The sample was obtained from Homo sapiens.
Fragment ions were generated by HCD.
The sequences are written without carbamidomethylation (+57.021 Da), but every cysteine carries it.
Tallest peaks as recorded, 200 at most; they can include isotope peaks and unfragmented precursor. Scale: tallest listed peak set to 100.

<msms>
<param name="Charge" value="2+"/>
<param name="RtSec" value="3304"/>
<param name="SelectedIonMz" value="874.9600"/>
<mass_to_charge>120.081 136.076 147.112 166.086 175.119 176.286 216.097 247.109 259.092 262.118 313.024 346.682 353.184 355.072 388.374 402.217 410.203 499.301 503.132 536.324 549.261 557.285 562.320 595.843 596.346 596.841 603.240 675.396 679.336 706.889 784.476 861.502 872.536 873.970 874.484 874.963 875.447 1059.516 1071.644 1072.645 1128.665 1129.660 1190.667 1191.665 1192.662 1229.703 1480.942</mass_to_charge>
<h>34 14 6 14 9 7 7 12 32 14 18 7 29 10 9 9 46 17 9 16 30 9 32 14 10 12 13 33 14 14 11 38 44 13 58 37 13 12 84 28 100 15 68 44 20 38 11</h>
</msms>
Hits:
1. EEFNTGPLSVLTQSVK [0.99]
Modifications: none
Elemental formula: C77H125N19O27
Monoisotopic mass: 1747.8992 Da
Error: +3.6 ppm
Intensity explained: 43%
From protein: Small nuclear ribonucleoprotein Sm D2 (SNRPD2, P62316)
Measured neutral mass: 1747.905 Da
Fragment assignments: immonium F (120.081) | y1 (147.112) | int(NT) (216.097) | b2 (259.092) | int(FN) (262.118) | y10++ (536.324) | y5 (562.320) | b5-H2O (603.240) | y6 (675.396) | y8 (861.502) | y10 (1071.644) | y10 M+1 (1072.645) | y11 (1128.665) | y11 M+1 (1129.660) | y12 (1229.703)